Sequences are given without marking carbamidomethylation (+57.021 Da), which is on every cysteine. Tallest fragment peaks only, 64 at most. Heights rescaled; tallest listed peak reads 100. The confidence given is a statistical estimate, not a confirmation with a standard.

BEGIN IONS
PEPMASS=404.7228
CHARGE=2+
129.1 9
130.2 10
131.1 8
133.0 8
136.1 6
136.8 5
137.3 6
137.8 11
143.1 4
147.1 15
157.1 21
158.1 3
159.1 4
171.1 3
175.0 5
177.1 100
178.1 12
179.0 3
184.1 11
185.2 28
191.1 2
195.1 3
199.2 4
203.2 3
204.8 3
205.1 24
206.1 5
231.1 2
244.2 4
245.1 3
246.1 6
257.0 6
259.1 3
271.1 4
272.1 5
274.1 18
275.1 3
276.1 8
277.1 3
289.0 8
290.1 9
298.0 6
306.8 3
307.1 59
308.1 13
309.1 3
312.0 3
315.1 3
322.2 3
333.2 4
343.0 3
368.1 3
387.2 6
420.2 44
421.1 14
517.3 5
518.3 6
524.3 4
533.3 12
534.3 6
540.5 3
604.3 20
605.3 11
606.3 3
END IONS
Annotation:
  129.1 y1-H2O+
  147.1 y1+
  177.1 a2+
  205.1 b2+
  276.1 b3+
  289.0 y2-H2O+
  290.1 y2-NH3+
  307.1 y2+
  420.2 y3+
  421.1 y3+ isotope
  533.3 y4+
  604.3 y5+
Sequence: GFAILCK (99%)
Bonds covered: 5 of 6 | From protein: Sulfotransferase (Tery_1486, Q115Q0) | Position in protein: 456-462 | Species: Trichodesmium erythraeum | Neutral mass: 807.431 Da | Stretches of unproven order: G1-F2

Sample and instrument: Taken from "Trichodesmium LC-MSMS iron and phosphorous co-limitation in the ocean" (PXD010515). The sample under study is from Trichodesmium erythraeum IMS101. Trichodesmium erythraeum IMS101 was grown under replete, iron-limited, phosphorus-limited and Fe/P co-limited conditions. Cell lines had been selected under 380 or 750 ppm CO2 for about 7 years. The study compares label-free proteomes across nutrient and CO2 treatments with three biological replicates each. Conditions of this sample: strain: IMS101. Cleavage enzyme: trypsin. The mass spectrometer used for acquisition was Orbitrap Fusion. Fragment tolerance: 0.5 m/z.